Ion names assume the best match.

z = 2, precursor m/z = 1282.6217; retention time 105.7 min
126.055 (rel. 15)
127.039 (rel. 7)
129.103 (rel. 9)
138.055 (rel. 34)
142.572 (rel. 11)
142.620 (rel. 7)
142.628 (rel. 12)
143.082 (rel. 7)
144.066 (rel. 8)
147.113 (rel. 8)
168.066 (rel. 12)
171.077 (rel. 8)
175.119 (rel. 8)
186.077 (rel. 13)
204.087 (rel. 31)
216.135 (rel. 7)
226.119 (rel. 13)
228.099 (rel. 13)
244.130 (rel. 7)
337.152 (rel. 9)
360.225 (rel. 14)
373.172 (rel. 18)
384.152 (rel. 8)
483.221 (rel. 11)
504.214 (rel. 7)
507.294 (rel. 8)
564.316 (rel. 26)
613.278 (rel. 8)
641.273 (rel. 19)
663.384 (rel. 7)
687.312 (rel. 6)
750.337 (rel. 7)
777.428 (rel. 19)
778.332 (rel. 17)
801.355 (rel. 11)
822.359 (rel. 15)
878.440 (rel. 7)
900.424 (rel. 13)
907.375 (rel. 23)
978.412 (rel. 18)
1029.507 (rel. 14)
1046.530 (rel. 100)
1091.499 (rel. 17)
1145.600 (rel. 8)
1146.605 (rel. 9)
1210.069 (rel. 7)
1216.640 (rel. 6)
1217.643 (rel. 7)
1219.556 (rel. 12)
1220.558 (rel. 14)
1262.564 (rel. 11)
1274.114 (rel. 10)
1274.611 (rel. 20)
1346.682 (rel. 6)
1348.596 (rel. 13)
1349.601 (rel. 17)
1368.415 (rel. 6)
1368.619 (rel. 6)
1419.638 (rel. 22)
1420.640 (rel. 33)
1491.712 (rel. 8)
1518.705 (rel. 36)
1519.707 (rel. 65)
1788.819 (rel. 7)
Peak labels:
  147.113 y_1
  360.225 y_3
  507.294 y_4
  564.316 y_5
  663.384 y_6
  777.428 y_7
  1046.530 y_10
  1145.600 y_11
  1216.640 y_12
  244.130 b_2
  373.172 b_3
  504.214 b_4
  641.273 b_5
  778.332 b_6
  907.375 b_7
  978.412 b_8
  1091.499 b_9
  1219.556 b_10
  1348.596 b_11
  1419.638 b_12
  1518.705 b_13
  129.103 y_1-H2O
  1029.507 y_10-NH3
  226.119 b_2-H2O
  216.135 a_2
  613.278 a_5
  750.337 a_6
  1274.114 precursor-NH3++
  384.152 internal PGDN
  483.221 internal PGDNV
  1146.605 y_11 isotope
  1217.643 y_12 isotope
  1220.558 b_10 isotope
  1274.611 precursor-NH3++ isotope
  1349.601 b_11 isotope
  1420.640 b_12 isotope
  1519.707 b_13 isotope
First choice: [Carbamidomethyl]-SVEMHHEALQEAVPGDNVGFNVK, probability 75% / none of these, probability 25%

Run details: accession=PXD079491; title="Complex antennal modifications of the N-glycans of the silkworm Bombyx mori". This one is from Bombyx mori. The proteins were cleaved with trypsin. Which instrument and fragmentation? Q Exactive HF and HCD.